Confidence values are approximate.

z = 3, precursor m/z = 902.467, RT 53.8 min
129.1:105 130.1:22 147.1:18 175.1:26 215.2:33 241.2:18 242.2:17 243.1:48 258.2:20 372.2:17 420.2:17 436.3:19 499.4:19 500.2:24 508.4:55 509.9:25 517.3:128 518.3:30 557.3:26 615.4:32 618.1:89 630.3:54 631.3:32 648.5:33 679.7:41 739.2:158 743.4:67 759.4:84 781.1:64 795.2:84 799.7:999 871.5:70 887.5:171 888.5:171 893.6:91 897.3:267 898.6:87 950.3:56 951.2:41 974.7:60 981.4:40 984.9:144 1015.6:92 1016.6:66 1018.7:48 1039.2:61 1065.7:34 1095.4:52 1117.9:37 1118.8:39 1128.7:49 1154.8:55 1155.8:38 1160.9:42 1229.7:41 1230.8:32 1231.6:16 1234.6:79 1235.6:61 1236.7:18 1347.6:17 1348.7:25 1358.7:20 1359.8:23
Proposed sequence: TRGGGQSVQFTDIETLKQELPTGSR
Assignment confidence: 99%
Next best: none found
Mods: none; Formula: C114H189N35O41; Explained intensity: 34%; Bond coverage: 18 of 24; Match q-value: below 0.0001; Protein: Kinesin-like protein KIF23 (Kif23, E9Q5G3); Order not fixed by the main ion series: T1-R2, S7-V8, T11-D12, T22-S24
Interpreted peaks: y8 (887.5), b14++ (739.2), y5 (517.3), y9 (1015.6), b12++ (618.1), y7 (759.4), b12 (1234.6), b9 (871.5), b8 (743.4), y9 M+1 (1016.6), b12 M+1 (1235.6), y9++ (508.4), y6 (630.3), y10 (1128.7), y11 (1229.7), b5++ (215.2), y11 M+1 (1230.8), y11++ (615.4), y5 M+1 (518.3), b6 (557.3), y1 (175.1), b10++ (509.9), y5-NH3 (500.2), b2 (258.2), y12 (1358.7), y4 (420.2), b4 (372.2)

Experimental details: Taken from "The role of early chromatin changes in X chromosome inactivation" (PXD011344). Origin (species): Mus musculus. Sample details: strain: TX1072 female embryonic stem cell line or derived clone; material: embryonic stem cell nuclear extract; extract: anti-FLAG immunoprecipitation, on-bead digest. The proteins were cleaved with trypsin. The fragmentation method was HCD, and the measurements were made on Orbitrap Fusion. Fragment m/z values are accurate only to about 0.5.